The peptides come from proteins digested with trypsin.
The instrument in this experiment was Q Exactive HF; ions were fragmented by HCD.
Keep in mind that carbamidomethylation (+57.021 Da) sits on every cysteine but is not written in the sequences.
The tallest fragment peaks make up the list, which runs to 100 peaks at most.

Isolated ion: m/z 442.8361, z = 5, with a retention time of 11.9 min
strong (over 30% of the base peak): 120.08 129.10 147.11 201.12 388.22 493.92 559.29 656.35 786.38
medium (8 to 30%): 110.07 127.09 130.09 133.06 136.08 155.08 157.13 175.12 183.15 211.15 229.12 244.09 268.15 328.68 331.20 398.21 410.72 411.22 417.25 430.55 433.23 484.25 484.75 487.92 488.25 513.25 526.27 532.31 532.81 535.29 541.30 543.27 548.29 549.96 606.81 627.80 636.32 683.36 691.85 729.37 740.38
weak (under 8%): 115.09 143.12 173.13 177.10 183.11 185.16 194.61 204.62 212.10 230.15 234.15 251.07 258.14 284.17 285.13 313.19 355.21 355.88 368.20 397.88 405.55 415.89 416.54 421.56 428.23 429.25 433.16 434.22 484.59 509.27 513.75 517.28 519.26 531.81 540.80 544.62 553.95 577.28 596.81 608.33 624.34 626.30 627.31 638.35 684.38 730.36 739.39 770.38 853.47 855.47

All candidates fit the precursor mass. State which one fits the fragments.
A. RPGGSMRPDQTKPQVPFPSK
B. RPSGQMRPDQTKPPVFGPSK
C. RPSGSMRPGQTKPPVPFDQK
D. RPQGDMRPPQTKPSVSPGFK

Answer: B
Match counts for b and y ions: 3 for A, 17 for B, 3 for C and 5 for D.

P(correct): 99%
What each peak is:
120.08,immonium F
129.10,y1-18
130.09,y1-17
147.11,y1
194.61,y4(2+)
234.15,y2
268.15,y5(2+)
313.19,y3-18
331.20,y3
388.22,y4
398.21,b4
493.92,b13(3+)
513.25,b9(2+)
517.28,y5-18
526.27,b5
535.29,y5
559.29,b15(3+)
577.28,b10(2+)
608.33,b16(3+)
627.80,b11(2+)
691.85,b12(2+)
740.38,b13(2+)